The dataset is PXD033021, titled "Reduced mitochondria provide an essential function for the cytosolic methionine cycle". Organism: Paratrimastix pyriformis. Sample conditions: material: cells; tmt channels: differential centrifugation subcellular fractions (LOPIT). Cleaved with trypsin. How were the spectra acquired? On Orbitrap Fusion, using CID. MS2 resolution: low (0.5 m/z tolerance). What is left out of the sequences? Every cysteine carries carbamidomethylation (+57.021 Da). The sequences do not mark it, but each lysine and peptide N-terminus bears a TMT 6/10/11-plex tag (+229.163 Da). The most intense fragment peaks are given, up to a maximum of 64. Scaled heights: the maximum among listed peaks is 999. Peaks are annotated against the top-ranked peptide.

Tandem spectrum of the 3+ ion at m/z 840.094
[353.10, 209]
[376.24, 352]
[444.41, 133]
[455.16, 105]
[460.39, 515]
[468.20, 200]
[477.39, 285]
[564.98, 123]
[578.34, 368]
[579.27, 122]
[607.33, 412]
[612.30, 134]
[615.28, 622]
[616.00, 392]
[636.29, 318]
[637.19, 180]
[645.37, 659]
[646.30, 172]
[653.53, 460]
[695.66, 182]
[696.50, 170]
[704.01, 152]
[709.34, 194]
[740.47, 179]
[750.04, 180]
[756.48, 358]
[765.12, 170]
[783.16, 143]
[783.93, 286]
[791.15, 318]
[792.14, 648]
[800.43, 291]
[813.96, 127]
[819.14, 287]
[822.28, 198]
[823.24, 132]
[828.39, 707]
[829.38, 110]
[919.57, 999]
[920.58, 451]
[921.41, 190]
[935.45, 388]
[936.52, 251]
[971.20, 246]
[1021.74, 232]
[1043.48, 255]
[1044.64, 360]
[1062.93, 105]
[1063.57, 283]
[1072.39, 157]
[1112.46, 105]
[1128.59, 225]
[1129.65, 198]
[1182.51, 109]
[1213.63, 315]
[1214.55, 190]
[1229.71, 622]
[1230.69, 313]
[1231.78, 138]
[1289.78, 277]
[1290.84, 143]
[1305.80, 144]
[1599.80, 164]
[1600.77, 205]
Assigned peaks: 376.24 -> y1, 477.39 -> y2, 564.98 -> b7++, 578.34 -> y3, 579.27 -> y3 M+1, 607.33 -> b3-H2O, 615.28 -> b8++, 645.37 -> y10++, 709.34 -> y4, 765.12 -> b11++, 800.43 -> b12++, 919.57 -> y6, 920.58 -> y6 M+1, 971.20 -> b15++, 1021.74 -> b16++, 1072.39 -> b17++, 1128.59 -> b7, 1129.65 -> b7 M+1, 1229.71 -> b8, 1230.69 -> b8 M+1, 1289.78 -> y10, 1290.84 -> y10 M+1, 1599.80 -> b12
Match: M[Oxidation]TFQDM[Oxidation]ITPDSAPLMTTK (90%)
PTMs: oxidation on M1 and oxidation on M6 | Elemental formula: C103[13C]8H182N22[15N]2O35S3 | Calculated mass: 2517.2571 Da | From protein: DOMON domain-containing protein (PAPYR_83, A0ABQ8UWN4) | Species: Paratrimastix pyriformis | Measured neutral mass: 2517.260 Da | Residues the ladder does not order: M1-I7, P9-S11, P13-L14